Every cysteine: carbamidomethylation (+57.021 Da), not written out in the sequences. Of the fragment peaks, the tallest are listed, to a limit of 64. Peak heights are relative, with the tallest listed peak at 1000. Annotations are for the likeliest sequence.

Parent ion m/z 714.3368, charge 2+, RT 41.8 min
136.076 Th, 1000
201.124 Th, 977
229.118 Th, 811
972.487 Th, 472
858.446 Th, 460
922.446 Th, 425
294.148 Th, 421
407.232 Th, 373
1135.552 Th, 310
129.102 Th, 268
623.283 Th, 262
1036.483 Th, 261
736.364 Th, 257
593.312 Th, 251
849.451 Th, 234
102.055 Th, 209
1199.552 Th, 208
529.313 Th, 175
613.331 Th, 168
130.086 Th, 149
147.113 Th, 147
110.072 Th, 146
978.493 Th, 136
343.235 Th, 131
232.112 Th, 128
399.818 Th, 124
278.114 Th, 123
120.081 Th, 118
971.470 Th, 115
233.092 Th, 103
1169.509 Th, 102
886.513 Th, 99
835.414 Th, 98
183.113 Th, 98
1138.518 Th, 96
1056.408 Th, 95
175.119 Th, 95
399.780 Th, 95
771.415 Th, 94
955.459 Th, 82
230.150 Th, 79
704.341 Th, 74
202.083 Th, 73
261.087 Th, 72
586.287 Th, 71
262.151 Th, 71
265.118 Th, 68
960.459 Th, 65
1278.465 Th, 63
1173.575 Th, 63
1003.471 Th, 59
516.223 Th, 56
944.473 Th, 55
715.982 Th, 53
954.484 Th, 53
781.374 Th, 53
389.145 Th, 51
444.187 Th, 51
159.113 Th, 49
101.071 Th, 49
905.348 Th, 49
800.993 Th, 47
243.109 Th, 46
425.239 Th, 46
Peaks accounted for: 147.113 y1; 294.148 y2; 407.232 y3; 593.312 y4; 835.414 y6; 922.446 y7; 1036.483 y8; 1199.552 y9; 229.118 b2; 129.102 y1-H2O; 130.086 y1-NH3; 230.150 y2-CH4SO; 343.235 y3-CH4SO; 529.313 y4-CH4SO; 704.341 y5-NH3; 771.415 y6-CH4SO; 858.446 y7-CH4SO; 972.487 y8-CH4SO; 1135.552 y9-CH4SO; 201.124 a2; 202.083 internal-NS; 243.109 internal-NQ; 278.114 internal-YN; 444.187 internal-NSNQ; 516.223 internal-SNQW; 101.071 imm. Q; 102.055 imm. E; 136.076 imm. Y
Putative peptide: VEYNSNQWLM(+15.99)K (prob. 99%)
PTMs: oxidation on M10
Formula: C63H94N16O20S
Calculated monoisotopic mass: 1426.6551 Da
Explained intensity: 69%
Residues whose order the peaks leave open: V1-E2, N6-Q7

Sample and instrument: Species: Schistosoma mansoni. Recorded for this sample: material: esophageal fragment; time: adult, 45 days after mouse infection. The protease here was trypsin.